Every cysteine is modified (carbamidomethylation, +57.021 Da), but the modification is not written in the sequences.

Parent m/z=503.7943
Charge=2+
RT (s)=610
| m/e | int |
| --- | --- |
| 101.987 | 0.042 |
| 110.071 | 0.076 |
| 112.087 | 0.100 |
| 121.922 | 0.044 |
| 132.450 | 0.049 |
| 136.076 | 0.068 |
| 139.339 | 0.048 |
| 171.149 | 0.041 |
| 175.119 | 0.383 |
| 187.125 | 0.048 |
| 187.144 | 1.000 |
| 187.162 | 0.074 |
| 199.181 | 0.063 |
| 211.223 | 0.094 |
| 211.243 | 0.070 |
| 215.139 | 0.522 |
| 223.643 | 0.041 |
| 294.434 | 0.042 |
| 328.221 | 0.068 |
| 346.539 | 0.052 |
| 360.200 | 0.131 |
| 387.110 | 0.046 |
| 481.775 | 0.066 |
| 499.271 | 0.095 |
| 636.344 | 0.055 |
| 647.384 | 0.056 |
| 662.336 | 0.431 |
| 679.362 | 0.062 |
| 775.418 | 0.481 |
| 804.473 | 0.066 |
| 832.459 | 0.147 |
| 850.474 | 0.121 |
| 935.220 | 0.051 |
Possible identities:
- TLIYRANR (0.80)
- TLLYRANR (0.10)
These differ only by I and L, which have the same mass.
Precursor neutral mass: 1005.574 Da
Ions assigned, assuming the first: 175.119 y1+; 360.200 y3+; 679.362 y5+; 215.139 b2+; 328.221 b3+; 647.384 b5+; 832.459 b7+; 499.271 y4-NH3+; 662.336 y5-NH3+; 775.418 y6-NH3+; 187.144 a2+; 804.473 a7+; 112.087 imm. R-NH3; 136.076 imm. Y

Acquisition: The sample was prepared from Mus musculus. Conditions of this sample: strain: C57BL/6; material: testis lysate; treatment: anti-TSSK2 immunoprecipitation; extract: co-immunoprecipitation on Protein G beads. Enzyme used for proteolysis: trypsin. These are HCD spectra acquired on Q Exactive HF.